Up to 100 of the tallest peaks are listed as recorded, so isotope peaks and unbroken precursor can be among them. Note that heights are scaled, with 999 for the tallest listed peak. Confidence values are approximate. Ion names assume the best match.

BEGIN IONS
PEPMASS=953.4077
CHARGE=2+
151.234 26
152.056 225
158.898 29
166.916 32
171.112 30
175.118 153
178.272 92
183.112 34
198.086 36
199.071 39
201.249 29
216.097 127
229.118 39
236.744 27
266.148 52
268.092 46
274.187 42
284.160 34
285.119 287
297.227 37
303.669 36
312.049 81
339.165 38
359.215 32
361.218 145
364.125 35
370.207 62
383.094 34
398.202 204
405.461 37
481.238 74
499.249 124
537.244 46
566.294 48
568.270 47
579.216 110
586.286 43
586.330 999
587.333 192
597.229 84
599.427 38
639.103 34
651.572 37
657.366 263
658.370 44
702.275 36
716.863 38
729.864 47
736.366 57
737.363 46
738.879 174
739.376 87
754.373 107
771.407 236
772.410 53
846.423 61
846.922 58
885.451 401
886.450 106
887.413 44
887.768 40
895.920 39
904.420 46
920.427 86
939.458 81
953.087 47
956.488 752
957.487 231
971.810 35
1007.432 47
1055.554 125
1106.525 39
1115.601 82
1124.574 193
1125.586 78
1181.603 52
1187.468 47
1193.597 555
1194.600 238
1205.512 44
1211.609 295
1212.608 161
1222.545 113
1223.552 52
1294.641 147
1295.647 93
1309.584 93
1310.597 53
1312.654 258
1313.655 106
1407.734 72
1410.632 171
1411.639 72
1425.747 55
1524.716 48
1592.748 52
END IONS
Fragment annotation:
| m/z | ion |
|---|---|
| 175.118 | y1 +R |
| 274.187 | y2 +V |
| 361.218 | y3 +S |
| 586.330 | y5 +PQ |
| 657.366 | y6 +A |
| 771.407 | y7 +N |
| 885.451 | y8 +N |
| 956.488 | y9 +A |
| 1055.554 | y10 +V |
| 1222.545 | y11 +S(ph) |
| 1309.584 | y12 +S |
| 1410.632 | y13 +T |
| 216.097 | b2 +SQ |
| 383.094 | b3 +S(ph) |
| 597.229 | b5 +LT |
| 939.458 | y9-NH3 |
| 1124.574 | y11-H3PO4 |
| 1211.609 | y12-H3PO4 |
| 1312.654 | y13-H3PO4 |
| 1425.747 | y14-H3PO4 |
| 1592.748 | y15-H3PO4 |
| 198.086 | b2-H2O |
| 199.071 | b2-NH3 |
| 285.119 | b3-H3PO4 |
| 398.202 | b4-H3PO4 |
| 499.249 | b5-H3PO4 |
| 579.216 | b5-H2O |
| 586.286 | b6-H3PO4 |
| 904.420 | parent-H3PO4++ |
| 171.112 | int(VA) |
| 587.333 | y5 isotope |
| 658.370 | y6 isotope |
| 772.410 | y7 isotope |
| 886.450 | y8 isotope |
| 957.487 | y9 isotope |
| 1125.586 | y11-H3PO4 isotope |
| 1212.608 | y12-H3PO4 isotope |
| 1223.552 | y11 isotope |
| 1310.597 | y12 isotope |
| 1313.655 | y13-H3PO4 isotope |
| 1411.639 | y13 isotope |
Best match: SQS(ph)LTSS(ph)VANNAPQSVR
ID confidence: almost certain
Modifications: phosphorylation on S3 and phosphorylation on S7
Explained intensity: 64%
Backbone bonds with an ion: 14 of 16
Order not fixed by the main ion series: S1-Q2, P13-Q14

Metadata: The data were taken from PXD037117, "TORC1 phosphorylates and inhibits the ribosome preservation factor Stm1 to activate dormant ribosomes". Species listed for the study: Saccharomyces cerevisiae and Homo sapiens. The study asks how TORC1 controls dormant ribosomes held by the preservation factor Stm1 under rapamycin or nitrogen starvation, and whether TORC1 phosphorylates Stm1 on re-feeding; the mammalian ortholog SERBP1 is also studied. Recorded for this sample: extract: phosphopeptides (Fe(III)-IMAC enrichment). The experiment used Orbitrap Fusion Lumos as its mass spectrometer.